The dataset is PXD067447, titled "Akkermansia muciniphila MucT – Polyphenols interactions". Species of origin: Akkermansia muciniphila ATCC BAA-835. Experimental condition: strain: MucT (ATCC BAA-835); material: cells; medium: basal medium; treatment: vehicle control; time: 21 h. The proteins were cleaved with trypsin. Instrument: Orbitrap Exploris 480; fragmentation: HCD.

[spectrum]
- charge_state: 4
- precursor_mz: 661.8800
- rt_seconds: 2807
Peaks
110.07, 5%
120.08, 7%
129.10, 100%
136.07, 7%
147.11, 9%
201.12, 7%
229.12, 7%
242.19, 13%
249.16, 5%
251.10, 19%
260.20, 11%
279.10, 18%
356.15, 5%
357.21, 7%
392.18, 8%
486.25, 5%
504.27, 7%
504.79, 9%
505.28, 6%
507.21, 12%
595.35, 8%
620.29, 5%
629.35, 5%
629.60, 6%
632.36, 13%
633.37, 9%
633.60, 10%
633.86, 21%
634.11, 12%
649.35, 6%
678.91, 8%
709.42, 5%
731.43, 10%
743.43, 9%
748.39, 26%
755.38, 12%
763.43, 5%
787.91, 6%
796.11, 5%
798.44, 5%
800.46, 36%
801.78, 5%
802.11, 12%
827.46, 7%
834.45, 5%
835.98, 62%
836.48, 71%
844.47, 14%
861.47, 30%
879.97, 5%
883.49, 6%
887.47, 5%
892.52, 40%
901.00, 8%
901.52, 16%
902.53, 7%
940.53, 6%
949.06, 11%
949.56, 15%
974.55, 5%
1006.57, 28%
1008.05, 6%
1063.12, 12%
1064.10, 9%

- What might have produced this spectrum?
  IKDYLDILANESRVLGIVKDELK
Chance of being right: 99%

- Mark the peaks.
  y1-H2O: 129.10
imm. Y: 136.07
y1: 147.11
internal LD-CO: 201.12
internal LD: 229.12
b2: 242.19
internal DY-CO: 251.10
y2: 260.20
internal DY: 279.10
b3: 357.21
internal DYL: 392.18
y4-H2O: 486.25
y4: 504.27
internal DYLD: 507.21
y16^3: 595.35
y5: 632.36
y22^4: 633.60
y22^4 isotope: 633.86
y22^4 2nd isotope: 634.11
y12^2: 678.91
y6: 731.43
y13^2: 743.43
b6: 748.39
y20^3: 763.43
y14^2: 800.46
y21^3: 801.78
y21^3 isotope: 802.11
y15-NH3^2: 827.46
y15^2: 835.98
y15^2 isotope: 836.48
y22^3: 844.47
b7: 861.47
y16^2: 892.52
b16^2: 901.00
y17^2: 949.06
y17^2 isotope: 949.56
b8: 974.55
y18^2: 1006.57
y19^2: 1063.12